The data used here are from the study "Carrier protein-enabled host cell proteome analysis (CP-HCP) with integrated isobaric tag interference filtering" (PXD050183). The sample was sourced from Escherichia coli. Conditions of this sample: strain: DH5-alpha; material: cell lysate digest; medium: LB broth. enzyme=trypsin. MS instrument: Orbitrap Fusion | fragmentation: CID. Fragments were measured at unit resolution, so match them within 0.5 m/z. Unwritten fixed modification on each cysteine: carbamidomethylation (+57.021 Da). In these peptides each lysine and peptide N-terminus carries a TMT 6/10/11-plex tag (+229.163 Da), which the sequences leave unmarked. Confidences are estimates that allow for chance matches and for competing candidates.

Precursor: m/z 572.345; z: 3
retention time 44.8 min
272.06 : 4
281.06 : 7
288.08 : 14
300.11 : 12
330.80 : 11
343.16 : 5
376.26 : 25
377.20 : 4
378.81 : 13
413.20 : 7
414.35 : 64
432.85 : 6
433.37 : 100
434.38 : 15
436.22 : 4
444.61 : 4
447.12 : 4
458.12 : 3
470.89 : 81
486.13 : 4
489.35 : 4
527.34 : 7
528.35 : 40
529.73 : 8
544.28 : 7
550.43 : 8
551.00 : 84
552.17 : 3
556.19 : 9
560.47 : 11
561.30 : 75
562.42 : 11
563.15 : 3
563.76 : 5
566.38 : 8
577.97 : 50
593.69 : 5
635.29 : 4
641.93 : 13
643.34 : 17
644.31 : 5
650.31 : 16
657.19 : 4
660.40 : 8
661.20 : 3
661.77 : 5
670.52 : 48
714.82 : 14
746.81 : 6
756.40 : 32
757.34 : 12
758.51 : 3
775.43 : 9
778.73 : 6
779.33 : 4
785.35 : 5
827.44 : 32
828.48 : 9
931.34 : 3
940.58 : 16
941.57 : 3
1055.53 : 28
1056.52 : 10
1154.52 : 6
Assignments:
376.26	y1
433.37	y2
561.30	y3
660.40	y4
330.80	y4++
775.43	y5
714.82	y11++
643.34	b4
756.40	b5
378.81	b5++
827.44	b6
414.35	b6++
940.58	b7
470.89	b7++
1055.53	b8
528.35	b8++
1154.52	b9
577.97	b9++
670.52	b11++
544.28	y3-NH3
641.93	b10++ or y10-H2O++
377.20	y1 isotope
434.38	y2 isotope
562.42	y3 isotope
644.31	b4 isotope
661.20	y4 isotope
757.34	b5 isotope
828.48	b6 isotope
1056.52	b8 isotope
Putative IDs:
1) GQDIIALDVQGK (very high)
Elemental formula: C70[13C]8H133N17[15N]2O23
Intensity explained: 72%
Cleavages seen: 9 of 11
Protein match: Ribosomal silencing factor RsfS (rsfS, P0AAT6)
Observed mass: 1714.013 Da